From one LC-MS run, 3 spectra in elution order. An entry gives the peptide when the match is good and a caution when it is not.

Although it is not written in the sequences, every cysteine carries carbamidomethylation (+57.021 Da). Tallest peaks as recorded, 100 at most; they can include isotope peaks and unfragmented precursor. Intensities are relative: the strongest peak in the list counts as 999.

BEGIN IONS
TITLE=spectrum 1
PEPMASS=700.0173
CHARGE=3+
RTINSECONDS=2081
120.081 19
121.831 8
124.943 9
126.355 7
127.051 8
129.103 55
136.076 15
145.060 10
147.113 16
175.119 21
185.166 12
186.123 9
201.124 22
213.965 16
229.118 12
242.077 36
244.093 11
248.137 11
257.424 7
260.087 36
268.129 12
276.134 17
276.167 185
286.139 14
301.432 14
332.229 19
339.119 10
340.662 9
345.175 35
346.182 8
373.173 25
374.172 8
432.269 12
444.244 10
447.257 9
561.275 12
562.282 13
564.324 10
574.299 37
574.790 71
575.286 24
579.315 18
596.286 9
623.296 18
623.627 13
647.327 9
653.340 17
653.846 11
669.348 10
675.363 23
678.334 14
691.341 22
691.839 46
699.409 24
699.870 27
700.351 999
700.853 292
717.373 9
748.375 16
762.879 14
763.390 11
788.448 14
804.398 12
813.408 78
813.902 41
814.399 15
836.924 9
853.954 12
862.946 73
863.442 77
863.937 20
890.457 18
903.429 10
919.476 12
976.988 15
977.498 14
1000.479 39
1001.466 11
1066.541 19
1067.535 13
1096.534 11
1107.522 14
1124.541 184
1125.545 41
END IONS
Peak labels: b2-H2O at 127.051; y1-H2O at 129.103; Imm-Y at 136.076; b2 at 145.060; y1 at 147.113; b3-H2O at 242.077; b3 at 260.087; y3 at 332.229; a4 at 345.175; a4 isotope at 346.182; b4 at 373.173; y4 at 447.257; y5 at 562.282; y11-NH3^2 at 653.340; y11-NH3^2 isotope at 653.846; y6 at 675.363; y13^2 at 762.879; y7 at 788.448; y14-H2O^2 at 804.398; y14^2 at 813.408; y14^2 isotope at 813.902; y14^2 2nd isotope at 814.399; y15^2 at 862.946; y15^2 isotope at 863.442; y15^2 2nd isotope at 863.937; y16^2 at 919.476; y17^2 at 976.988; y17^2 isotope at 977.498; y9 at 1066.541; y9 isotope at 1067.535
First choice: GSDIVTSDQKYDIIDDGKK picked at isotope +1 (confidence 0.99)
Elemental formula: C89H145N23O35; Cleavages seen: 12 of 18; Stretches of unproven order: G1-S2, S7-K10, Y11-D12, G17-K18

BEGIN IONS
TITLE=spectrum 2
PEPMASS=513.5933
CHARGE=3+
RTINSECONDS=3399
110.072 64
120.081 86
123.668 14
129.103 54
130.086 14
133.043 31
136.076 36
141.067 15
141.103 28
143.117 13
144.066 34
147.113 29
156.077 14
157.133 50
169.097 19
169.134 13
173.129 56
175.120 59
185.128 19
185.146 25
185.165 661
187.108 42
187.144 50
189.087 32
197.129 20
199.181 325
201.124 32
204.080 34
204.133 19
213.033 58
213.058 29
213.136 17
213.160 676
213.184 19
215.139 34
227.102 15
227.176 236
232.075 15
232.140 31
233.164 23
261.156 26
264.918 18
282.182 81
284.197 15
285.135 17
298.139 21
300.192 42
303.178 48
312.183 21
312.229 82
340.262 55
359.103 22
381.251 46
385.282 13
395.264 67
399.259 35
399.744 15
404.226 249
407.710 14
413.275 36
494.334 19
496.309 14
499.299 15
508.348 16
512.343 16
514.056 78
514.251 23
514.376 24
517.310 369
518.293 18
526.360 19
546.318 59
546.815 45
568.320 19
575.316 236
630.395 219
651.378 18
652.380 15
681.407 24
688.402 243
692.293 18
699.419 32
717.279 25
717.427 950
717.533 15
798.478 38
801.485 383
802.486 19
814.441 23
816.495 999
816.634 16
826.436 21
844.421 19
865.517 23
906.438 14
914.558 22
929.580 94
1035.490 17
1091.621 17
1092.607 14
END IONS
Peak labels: Imm-H at 110.072; y1-H2O at 129.103; y1-NH3 at 130.086; Imm-C(cam) at 133.043; y1 at 147.113; y2-NH3 at 187.108; a2 at 189.087; y2 at 204.133; y3 at 261.156; b3-H2O at 359.103; y11^2 at 546.318; y11^2 isotope at 546.815; y6 at 568.320; y7 at 681.407; y9 at 865.517; y11 at 1091.621
First choice: DTCAPEAILHAVGGK (confidence 0.75); another sequence or form (confidence 0.25)

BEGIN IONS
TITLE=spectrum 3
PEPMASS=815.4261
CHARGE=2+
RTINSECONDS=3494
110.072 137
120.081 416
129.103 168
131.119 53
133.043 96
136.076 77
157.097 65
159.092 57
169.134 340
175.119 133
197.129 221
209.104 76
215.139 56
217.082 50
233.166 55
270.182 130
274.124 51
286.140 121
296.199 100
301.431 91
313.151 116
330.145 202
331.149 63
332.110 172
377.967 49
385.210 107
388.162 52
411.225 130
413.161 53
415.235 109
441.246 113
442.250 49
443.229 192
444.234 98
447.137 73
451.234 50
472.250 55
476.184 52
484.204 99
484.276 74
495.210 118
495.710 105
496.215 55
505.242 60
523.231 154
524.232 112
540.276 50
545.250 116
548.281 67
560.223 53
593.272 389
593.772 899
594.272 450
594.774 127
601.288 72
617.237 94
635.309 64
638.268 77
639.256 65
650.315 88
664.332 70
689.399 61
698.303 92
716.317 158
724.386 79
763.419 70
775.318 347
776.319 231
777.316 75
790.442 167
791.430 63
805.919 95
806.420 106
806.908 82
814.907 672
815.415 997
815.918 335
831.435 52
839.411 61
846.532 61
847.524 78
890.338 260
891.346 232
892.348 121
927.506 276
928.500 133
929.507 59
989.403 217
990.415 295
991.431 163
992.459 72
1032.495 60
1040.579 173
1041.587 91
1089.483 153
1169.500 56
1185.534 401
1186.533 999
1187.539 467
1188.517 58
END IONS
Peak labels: Imm-H at 110.072; Imm-C(cam) at 133.043; y1 at 175.119; b2 at 274.124; b4 at 476.184; y6 at 689.399; y7 at 790.442; precursor-H2O^2 at 805.919; precursor-NH3^2 at 806.420; b7 at 839.411; y8 at 927.506; y9 at 1040.579; y9 isotope at 1041.587
First choice: LCDSLLHTVSNITR picked at isotope +1 (confidence 0.85); another sequence or form (confidence 0.15)
Elemental formula: C68H117N21O23S; Cleavages seen: 7 of 13; Stretches of unproven order: L1-C2, D3-S4, V9-T13

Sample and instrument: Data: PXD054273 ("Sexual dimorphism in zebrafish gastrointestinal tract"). Species sampled: Danio rerio. Conditions of this sample: material: gastrointestinal tract. Digest: trypsin. These are HCD spectra acquired on Q Exactive HF.